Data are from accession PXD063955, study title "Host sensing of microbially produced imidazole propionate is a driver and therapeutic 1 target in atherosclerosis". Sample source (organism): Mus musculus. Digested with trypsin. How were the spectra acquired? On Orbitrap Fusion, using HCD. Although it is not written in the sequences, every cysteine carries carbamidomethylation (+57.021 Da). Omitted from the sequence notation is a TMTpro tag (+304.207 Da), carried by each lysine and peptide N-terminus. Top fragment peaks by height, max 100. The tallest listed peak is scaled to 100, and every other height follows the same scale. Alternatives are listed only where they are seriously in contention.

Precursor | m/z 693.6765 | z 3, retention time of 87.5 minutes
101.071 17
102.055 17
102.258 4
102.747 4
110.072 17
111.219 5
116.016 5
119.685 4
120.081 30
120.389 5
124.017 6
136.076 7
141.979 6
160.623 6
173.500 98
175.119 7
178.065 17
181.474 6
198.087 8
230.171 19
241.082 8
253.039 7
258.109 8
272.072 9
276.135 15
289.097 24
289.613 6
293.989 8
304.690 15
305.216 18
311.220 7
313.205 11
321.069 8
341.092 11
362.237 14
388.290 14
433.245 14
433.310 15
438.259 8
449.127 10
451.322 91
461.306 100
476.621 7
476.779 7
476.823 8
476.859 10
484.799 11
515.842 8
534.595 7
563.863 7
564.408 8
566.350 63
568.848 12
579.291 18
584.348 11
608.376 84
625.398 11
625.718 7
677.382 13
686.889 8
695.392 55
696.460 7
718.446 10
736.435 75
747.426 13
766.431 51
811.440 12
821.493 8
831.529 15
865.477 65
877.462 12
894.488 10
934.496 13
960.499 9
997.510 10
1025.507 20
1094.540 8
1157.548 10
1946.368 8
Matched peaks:
ion	m/z
b2	461.306
y1	451.322
b3	608.376
b4	736.435
b5	865.477
y2	566.350
y3	695.392
y4	766.431
F immonium	120.081
int. CQ	289.097
b6	1025.507
tag ion	305.216
E immonium	102.055
Q immonium	101.071
int. FQ	276.135
a2	433.310
b1	362.237
y3-H2O	677.382
y5-NH3	877.462
y5	894.488
a6	997.510
int. CCQ	449.127
int. CC	321.069
int. QE	258.109
Candidates:
  GVFQECCQAEDK (99%)
Modifications: only the fixed ones; Calculated mass: 2078.0058 Da; Explained intensity: 58%; Cleavages seen: 11 of 11; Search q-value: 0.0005; From protein: Albumin (ALB, P02769); Protein positions: 186-197